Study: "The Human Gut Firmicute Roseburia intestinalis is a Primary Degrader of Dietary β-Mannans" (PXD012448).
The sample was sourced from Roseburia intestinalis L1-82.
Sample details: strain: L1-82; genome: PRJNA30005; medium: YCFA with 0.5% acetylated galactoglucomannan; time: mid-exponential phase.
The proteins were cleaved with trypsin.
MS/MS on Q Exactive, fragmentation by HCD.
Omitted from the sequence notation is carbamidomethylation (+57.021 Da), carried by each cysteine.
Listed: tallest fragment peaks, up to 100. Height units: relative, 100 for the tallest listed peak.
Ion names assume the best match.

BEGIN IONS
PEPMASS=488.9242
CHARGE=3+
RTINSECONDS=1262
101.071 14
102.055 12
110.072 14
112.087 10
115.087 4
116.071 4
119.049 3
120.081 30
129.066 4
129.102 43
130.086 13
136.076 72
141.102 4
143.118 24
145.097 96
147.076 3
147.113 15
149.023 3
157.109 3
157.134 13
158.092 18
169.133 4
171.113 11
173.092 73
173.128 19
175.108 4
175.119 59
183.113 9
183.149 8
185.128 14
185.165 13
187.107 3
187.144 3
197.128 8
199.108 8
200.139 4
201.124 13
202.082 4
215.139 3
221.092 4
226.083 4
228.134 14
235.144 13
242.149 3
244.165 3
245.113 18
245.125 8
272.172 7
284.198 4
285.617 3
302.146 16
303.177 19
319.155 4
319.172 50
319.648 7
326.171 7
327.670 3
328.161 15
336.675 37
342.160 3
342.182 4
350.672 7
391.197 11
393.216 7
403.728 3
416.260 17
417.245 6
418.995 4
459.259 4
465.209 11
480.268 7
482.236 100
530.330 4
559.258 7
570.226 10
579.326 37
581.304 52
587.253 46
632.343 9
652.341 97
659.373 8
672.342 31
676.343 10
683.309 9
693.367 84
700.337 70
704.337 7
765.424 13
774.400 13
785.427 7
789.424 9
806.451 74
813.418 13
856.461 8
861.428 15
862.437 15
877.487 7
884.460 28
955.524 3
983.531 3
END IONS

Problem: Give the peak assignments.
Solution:
175.119 → y1 +R
319.172 → y3 +GS
482.236 → y4 +Y
581.304 → y5 +V
652.341 → y6 +A
765.424 → y7 +L
632.343 → y11++
202.082 → b2 +NS
587.253 → b5 +DRN
700.337 → b6 +I
350.672 → b6++
813.418 → b7 +L
884.460 → b8 +A
983.531 → b9 +V
157.109 → y1-H2O
158.092 → y1-NH3
245.125 → y2-NH3
302.146 → y3-NH3
465.209 → y4-NH3
570.226 → b5-NH3
285.617 → b5-NH3++
683.309 → b6-NH3
342.160 → b6-NH3++
559.258 → a5
672.342 → a6
785.427 → a7
856.461 → a8
284.198 → int(LAV)
391.197 → int(AVYG)
112.087 → imm(R-NH3)
136.076 → imm(Y)

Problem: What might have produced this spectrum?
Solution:
  NSDRNILAVYGSR (prob. 99%)
Likely also present: TALNYLQR (2+, m/z 489.77): b2 173.092, y2 303.177, y3 416.260, y4 579.326, y5 693.367, y6 806.451, y7 877.487